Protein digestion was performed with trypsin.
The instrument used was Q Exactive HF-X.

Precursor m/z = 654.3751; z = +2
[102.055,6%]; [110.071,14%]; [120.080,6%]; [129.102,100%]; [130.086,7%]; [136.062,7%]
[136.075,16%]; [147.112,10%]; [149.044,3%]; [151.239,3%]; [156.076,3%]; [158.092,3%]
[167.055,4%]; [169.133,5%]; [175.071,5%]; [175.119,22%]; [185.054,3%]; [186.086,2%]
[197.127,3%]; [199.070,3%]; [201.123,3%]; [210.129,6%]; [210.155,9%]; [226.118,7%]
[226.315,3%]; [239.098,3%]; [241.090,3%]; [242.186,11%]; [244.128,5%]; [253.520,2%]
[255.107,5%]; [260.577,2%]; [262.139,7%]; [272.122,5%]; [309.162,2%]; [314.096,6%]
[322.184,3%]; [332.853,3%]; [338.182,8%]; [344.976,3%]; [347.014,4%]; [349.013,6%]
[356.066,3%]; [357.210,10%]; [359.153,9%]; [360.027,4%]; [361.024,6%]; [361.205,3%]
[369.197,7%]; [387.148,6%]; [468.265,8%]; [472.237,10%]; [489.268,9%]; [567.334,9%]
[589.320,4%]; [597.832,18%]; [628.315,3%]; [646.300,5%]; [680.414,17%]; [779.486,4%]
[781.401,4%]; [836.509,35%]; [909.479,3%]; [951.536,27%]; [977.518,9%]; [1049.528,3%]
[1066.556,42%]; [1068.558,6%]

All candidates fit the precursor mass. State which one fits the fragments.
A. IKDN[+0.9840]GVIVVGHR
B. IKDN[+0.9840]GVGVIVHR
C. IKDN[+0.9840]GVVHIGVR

Which one? A, IKDN[+0.9840]GVIVVGHR. Matched b and y ions: 13 for A, 10 for B and 11 for C.

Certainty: 0.99
Assignments:
y(10) 1066.56
y(8) 836.51
y(9) 951.54
y(1) 175.12
y(11)++ 597.83
y(6) 680.41
imm. H 110.07
b(2) 242.19
b(4) 472.24
b(3) 357.21
y(5) 567.33
internal KDN[+0.9840] 359.15
y(4) 468.27
y(3) 369.20
internal DN[+0.9840]GV 387.15
internal N[+0.9840]GV 272.12
internal KD 244.13
y(11)-NH3++ 589.32
y(7) 779.49
y(10)-NH3 1049.53
y(1)-NH3 158.09